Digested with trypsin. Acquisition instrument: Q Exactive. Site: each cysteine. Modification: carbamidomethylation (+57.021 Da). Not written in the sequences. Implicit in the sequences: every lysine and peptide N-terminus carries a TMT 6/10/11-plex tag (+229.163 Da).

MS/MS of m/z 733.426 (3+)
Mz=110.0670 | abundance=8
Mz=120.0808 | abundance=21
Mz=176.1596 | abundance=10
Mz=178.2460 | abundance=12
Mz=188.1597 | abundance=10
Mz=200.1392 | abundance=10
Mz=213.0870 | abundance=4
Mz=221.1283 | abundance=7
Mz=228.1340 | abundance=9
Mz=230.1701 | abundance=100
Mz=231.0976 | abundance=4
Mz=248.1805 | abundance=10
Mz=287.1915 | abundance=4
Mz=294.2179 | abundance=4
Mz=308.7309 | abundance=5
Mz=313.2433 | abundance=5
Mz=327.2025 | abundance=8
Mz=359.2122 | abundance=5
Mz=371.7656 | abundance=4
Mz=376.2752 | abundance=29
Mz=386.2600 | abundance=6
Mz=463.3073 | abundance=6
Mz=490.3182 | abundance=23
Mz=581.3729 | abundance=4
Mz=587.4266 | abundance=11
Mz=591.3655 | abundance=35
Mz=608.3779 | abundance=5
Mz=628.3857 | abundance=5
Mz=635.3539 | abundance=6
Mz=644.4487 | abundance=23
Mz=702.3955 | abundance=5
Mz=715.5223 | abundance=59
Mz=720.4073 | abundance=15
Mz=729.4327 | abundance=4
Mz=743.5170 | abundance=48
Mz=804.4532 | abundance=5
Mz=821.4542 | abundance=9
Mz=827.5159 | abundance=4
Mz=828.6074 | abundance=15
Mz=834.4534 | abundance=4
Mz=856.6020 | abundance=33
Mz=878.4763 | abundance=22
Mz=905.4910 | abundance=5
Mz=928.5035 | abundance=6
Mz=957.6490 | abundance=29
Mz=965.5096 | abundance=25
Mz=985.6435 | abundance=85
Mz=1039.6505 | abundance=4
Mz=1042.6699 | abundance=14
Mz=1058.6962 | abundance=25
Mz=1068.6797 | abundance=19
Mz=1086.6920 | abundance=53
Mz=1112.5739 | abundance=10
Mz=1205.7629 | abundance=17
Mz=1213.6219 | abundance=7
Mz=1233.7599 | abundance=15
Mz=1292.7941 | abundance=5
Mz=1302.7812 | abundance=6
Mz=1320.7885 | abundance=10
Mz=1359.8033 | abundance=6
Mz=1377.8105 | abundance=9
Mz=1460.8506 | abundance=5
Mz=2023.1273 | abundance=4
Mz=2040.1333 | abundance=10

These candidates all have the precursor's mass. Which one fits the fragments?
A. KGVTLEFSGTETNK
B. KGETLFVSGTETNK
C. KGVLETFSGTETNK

Answer: C, KGVLETFSGTETNK. b and y ions matched in the spectrum: 18 for A, 14 for B and 20 for C.

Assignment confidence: 99%
Explained peaks: 120.0808 (Imm-F); 213.0870 (int ET-H2O); 230.1701 (intact tag); 231.0976 (int ET); 294.2179 (b1++); 376.2752 (y1); 490.3182 (y2); 587.4266 (b1); 591.3655 (y3); 608.3779 (b7-H2O++); 644.4487 (b2); 702.3955 (y4-H2O); 715.5223 (a3); 720.4073 (y4); 743.5170 (b3); 804.4532 (b11++); 821.4542 (y5); 828.6074 (a4); 856.6020 (b4); 878.4763 (y6); 957.6490 (a5); 965.5096 (y7); 985.6435 (b5); 1058.6962 (a6); 1068.6797 (b6-H2O); 1086.6920 (b6); 1112.5739 (y8); 1205.7629 (a7); 1213.6219 (y9); 1233.7599 (b7); 1292.7941 (a8); 1302.7812 (b8-H2O); 1320.7885 (b8); 1359.8033 (b9-H2O); 1377.8105 (b9); 1460.8506 (b10-H2O)